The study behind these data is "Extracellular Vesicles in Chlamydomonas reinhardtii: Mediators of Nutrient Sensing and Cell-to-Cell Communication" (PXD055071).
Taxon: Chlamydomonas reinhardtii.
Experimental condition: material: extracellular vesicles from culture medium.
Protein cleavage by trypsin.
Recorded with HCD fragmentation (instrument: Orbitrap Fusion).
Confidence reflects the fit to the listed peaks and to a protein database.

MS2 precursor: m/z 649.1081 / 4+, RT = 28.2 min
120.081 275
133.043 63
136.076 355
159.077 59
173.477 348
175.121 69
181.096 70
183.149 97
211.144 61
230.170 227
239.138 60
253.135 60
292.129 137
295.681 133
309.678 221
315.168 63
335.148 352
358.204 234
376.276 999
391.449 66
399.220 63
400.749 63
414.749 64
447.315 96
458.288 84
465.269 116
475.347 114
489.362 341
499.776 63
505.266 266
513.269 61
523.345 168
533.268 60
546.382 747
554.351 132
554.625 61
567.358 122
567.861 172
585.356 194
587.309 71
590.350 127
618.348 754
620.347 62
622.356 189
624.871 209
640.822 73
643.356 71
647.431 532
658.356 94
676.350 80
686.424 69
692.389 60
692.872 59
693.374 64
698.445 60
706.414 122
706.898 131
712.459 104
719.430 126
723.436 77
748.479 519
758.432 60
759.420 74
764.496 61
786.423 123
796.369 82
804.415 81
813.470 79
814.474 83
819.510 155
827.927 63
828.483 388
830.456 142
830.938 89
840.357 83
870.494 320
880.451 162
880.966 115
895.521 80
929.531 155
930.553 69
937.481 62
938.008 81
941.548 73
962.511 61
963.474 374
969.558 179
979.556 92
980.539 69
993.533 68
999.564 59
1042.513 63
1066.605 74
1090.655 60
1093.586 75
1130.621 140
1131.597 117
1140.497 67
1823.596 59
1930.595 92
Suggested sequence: (tmt)-M(ox)QLPLTSNLGTVNC(cam)ATTGIK(tmt)
Confidence in the match: near certain
Calculated mass: 2592.4021 Da | Share of listed intensity explained: 40% | Precursor neutral mass: 2592.403 Da | Order not shown by the fragments: M1-Q2, P4-L5, S7-N8, L9-V12
Marked peaks:
376.28  y1
618.35  b3
546.38  y3
647.43  y4
748.48  y5
828.48  b5
489.36  y2
505.27  b2
230.17  whole tag
819.51  y6
929.53  b6
1130.62  b8
554.35  b3-CH4SO
590.35  a3
979.56  y7
1093.59  y8
1066.61  b8-CH4SO
315.17  internal-SNL
133.04  Imm-C(cam)
962.51  y7-NH3
513.27  internal-PLTSN